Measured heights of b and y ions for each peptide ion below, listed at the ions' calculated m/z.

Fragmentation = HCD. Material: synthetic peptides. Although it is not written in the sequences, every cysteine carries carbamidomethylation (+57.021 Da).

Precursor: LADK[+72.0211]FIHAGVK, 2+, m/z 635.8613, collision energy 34
[147.113,2] (y1)
[185.128,6] (b2)
[300.155,1] (b3)
[386.229,4] (y7++)
[500.271,2] (b4)
[543.801,1] (y9++)
[579.319,1] (y10++)
[771.451,100] (y7)
[1086.594,15] (y9)
[1157.631,10] (y10)

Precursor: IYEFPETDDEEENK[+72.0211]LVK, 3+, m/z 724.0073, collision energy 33
[147.113,100] (y1)
[246.181,52] (y2)
[277.155,92] (b2)
[359.265,29] (y3)
[406.197,85] (b3)
[553.266,28] (b4)
[559.381,20] (y4)
[650.318,11] (b5)
[673.424,44] (y5)
[779.361,11] (b6)
[802.467,73] (y6)
[809.378,26] (y13++)
[882.912,12] (y14++)
[931.509,85] (y7)
[995.436,18] (b8)
[1060.552,25] (y8)
[1175.579,24] (y9)
[1290.606,20] (y10)
[1391.654,14] (y11)
[1520.696,13] (y12)

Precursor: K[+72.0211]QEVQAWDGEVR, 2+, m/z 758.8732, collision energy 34
[175.119,25] (y1)
[274.187,35] (y2)
[329.182,81] (b2)
[403.230,3] (y3)
[458.225,67] (b3)
[460.251,79] (y4)
[557.293,12] (b4)
[575.278,25] (y5)
[756.389,2] (b6)
[761.358,39] (y6)
[832.395,64] (y7)
[960.453,71] (y8)
[1059.522,57] (y9)
[1188.564,100] (y10)
[1316.623,16] (y11)

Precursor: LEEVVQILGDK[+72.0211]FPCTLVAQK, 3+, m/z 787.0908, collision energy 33
[147.113,10] (y1)
[243.134,22] (b2)
[275.171,4] (y2)
[346.208,16] (y3)
[372.177,18] (b3)
[445.277,13] (y4)
[471.245,15] (b4)
[558.361,6] (y5)
[570.313,9] (b5)
[659.409,11] (y6)
[698.372,13] (b6)
[811.456,16] (b7)
[924.540,7] (b8)
[945.014,100] (y16++)
[1059.069,2] (y18++)
[1096.589,3] (b10)
[1296.705,1] (b11)
[1435.725,3] (y12)